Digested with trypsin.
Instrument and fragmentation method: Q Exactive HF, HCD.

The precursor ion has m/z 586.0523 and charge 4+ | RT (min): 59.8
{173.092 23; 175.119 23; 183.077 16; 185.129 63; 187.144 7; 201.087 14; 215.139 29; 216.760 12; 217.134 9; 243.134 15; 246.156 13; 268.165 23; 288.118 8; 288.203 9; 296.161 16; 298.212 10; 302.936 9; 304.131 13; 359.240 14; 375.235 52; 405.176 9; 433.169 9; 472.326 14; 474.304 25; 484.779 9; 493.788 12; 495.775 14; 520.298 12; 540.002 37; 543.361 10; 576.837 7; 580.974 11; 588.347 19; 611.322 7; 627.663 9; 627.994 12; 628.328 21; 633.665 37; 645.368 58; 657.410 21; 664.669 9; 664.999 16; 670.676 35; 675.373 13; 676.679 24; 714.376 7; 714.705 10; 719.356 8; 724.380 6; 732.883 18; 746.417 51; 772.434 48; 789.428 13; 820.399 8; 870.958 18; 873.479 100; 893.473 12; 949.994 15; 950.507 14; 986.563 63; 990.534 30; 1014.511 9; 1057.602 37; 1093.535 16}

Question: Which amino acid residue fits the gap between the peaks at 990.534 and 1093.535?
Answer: Observed 103.001, residue mass 103.009, matched to cysteine (C).

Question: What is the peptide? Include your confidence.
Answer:
* EAIEGTYIDKKCPFTGNVSIR [almost certain]

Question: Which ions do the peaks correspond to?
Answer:
| m/z | ion |
|---|---|
| 173.092 | a2 |
| 175.119 | y1 |
| 183.077 | b2-H2O |
| 185.129 | internal AI |
| 201.087 | b2 |
| 215.139 | internal IE-CO |
| 243.134 | internal IE |
| 288.118 | internal EGT |
| 288.203 | y2 |
| 296.161 | b3-H2O |
| 375.235 | y3 |
| 474.304 | y4 |
| 495.775 | y9++ |
| 580.974 | y15+++ |
| 588.347 | y5 |
| 611.322 | y11++ |
| 633.665 | y17+++ |
| 645.368 | y6 |
| 675.373 | y12++ |
| 676.679 | y18+++ |
| 714.376 | y19+++ |
| 714.705 | y19+++ M+1 |
| 724.380 | y13-NH3++ |
| 732.883 | y13++ |
| 746.417 | y7 |
| 789.428 | y14++ |
| 870.958 | y15++ |
| 949.994 | y17++ |
| 990.534 | y9 |
| 1014.511 | y18++ |
| 1093.535 | y10 |

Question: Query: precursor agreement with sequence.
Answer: Using the theoretical m/z of 586.0519, one obtains an error of +0.7 ppm.

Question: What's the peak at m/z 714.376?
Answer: m/z 714.376 is assigned as y19+++, that is, the last 19 residues (IEGTYIDKKCPFTGNVSIR), charge 3+.

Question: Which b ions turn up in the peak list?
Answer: b2.

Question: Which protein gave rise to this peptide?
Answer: Small ribosomal subunit protein uS17 (RPS11, P62280), residues 49 to 69.